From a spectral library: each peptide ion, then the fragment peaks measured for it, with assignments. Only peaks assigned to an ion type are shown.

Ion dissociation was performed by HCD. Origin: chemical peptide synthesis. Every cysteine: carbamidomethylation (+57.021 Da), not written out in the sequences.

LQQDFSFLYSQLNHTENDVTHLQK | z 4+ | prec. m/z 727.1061
101.071 9% "imm Q";
110.071 49% "imm H";
120.080 100% "imm F";
129.102 11% "y1-H2O";
136.075 86% "imm Y";
147.112 10% "y1";
207.112 17% "int(FS-CO)";
216.097 17% "int(SQ)";
225.122 23% "b2-NH3";
233.163 8% "int(FL-CO)";
235.107 26% "int(FS)";
239.113 13% "int(HT)";
242.149 45% "b2";
244.092 14% "int(QD)";
251.149 10% "int(HL)";
252.108 7% "int(NH)";
257.160 16% "y2-H2O";
258.143 21% "y2-NH3";
261.158 7% "int(FL)";
263.102 7% "int(DF)";
275.170 16% "y2";
388.253 21% "y3";
391.161 9% "int(QDF)";
525.314 20% "y4";
626.362 21% "y5";
661.321 9% "y11 2+";
701.328 13% "b6-H2O";
702.321 8% "b6-NH3";
719.342 10% "b6";
725.432 14% "y6";
774.888 7% "y13 2+";
830.413 9% "y14-NH3 2+";
866.409 12% "b7";
873.426 7% "y15-H2O 2+";
873.922 9% "y15-NH3 2+";
882.433 25% "y15 2+";
954.495 8% "y8";
955.464 15% "y16-NH3 2+";
963.969 20% "y16 2+";
1020.504 8% "y17 2+";
1083.532 10% "y9";
1184.598 14% "y10";
1321.661 9% "y11";
1435.696 8% "y12"
P(correct): 0.99

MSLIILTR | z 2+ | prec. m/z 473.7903
104.052 32% "imm M";
173.126 10% "int(SL-CO)";
175.119 54% "y1";
191.084 26% "a2";
201.068 12% "b2-H2O";
201.122 15% "int(SL)";
219.079 31% "b2";
259.141 15% "y2-NH3";
276.164 14% "y2";
314.151 43% "b3-H2O";
332.164 10% "b3";
371.236 45% "y3-H2O";
389.250 32% "y3";
502.332 100% "y4";
615.416 93% "y5";
728.494 47% "y6";
815.533 85% "y7"
P(correct): 0.99